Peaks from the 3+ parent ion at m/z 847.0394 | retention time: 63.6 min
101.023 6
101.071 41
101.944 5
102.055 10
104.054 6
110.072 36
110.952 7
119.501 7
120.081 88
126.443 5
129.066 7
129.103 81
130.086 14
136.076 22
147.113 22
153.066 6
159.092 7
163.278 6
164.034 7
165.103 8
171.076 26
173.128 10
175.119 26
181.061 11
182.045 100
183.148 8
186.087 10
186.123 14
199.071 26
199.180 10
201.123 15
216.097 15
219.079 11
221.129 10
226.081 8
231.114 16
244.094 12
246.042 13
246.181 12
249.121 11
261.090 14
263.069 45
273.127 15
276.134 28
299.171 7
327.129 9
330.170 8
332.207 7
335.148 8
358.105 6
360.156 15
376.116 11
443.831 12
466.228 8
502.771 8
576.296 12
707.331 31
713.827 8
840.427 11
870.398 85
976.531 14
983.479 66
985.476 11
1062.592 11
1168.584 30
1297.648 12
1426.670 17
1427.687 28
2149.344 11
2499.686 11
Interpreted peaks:
175.119: y_1 +R
335.148: y_2 +C(+57.02)
576.296: y_4 +LQ
707.331: y_5 +M
870.398: y_6 +Y
983.479: y_7 +L
1168.584: y_9 +GK
1297.648: y_10 +E
1426.670: y_11 +E
263.069: b_2 +DM(+15.99)
199.071: b_2-CH4SO
327.129: b_3-CH4SO
358.105: int. DME-H2O
376.116: int. DME
101.071: Imm-Q
102.055: Imm-E
104.054: Imm-M
120.081: Imm-F
136.076: Imm-Y
Leading candidate: DM(+15.99)QDMEFTVEEGKLYMLQC(+57.02)R - firm, 98%
Formula: C106H167N27O37S4
Theoretical neutral mass: 2538.0899 Da
Share of listed intensity explained: 42%
Bond coverage: 10 of 19
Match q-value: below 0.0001
Neutral mass: 2538.096 Da
Order not fixed by the main ion series: D1-M2, Q3-V9, G12-K13, L17-Q18

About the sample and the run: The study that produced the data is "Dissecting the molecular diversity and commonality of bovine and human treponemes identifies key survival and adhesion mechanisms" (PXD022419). Cell pellets lysed in SDS/DTT with heating and sonication, FASP digestion with trypsin, desalted; nanoLC on a 50 cm C18 column with a 90 min gradient; Q Exactive data-dependent top-10 HCD. Sample details: material: cell pellet. For digestion, trypsin was used. Mass spectrometer used: Q Exactive.